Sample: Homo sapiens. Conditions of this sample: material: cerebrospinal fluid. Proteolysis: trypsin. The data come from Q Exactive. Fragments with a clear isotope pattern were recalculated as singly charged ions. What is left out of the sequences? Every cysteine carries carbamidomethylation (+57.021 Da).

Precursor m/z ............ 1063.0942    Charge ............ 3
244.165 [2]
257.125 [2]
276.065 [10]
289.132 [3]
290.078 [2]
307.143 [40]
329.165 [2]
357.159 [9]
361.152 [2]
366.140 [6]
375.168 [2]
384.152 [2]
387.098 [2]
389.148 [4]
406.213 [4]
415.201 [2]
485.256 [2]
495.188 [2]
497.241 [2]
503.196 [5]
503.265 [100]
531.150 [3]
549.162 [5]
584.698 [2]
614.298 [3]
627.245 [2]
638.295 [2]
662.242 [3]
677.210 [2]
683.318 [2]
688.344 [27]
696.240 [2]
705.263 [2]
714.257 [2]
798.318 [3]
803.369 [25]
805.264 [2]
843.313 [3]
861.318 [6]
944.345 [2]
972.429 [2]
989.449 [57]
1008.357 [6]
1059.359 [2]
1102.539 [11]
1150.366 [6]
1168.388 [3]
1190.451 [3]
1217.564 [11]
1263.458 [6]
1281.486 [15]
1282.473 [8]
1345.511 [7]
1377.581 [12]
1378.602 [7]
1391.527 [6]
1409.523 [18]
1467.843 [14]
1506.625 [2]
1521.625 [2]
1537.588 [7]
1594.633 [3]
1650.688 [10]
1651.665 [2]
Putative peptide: EATCDHFM[Oxidation]CLQQGSECDIWDGQPVCK (0.99)
Modifications: oxidation on M8; Precursor mass error: -0.1 ppm; Intensity explained: 81%; Cleavages seen: 18 of 25; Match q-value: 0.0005; Source protein: WAP, Kazal, immunoglobulin, Kunitz and NTR domain-containing protein 2 (WFIKKN2, Q8TEU8); Order not fixed by the main ion series: E1-H6, G21-Q22, C25-K26
Peak labels: internal-QQ = 257.125; internal-CD = 276.065; y2-18 = 289.132; internal-EC = 290.078; y2 = 307.143; internal-PVC = 357.159; internal-CDI = 389.148; y3 = 406.213; internal-DIW = 415.201; y4-18 = 485.256; y4 = 503.265; b9(2+) = 584.698; y5-17 = 614.298; y6 = 688.344; b6-18 = 696.240; b11(2+) = 705.263; b6 = 714.257; y7 = 803.369; b7-18 = 843.313; b7 = 861.318; y8-17 = 972.429; y8 = 989.449; b8 = 1008.357; y9 = 1102.539; b9-18 = 1150.366; b9 = 1168.388; y10 = 1217.564; b10-18 = 1263.458; b10 = 1281.486; y11 = 1377.581; b23(2+) = 1391.527; b11 = 1409.523; y12 = 1506.625; b12 = 1537.588; b13 = 1594.633; y14 = 1650.688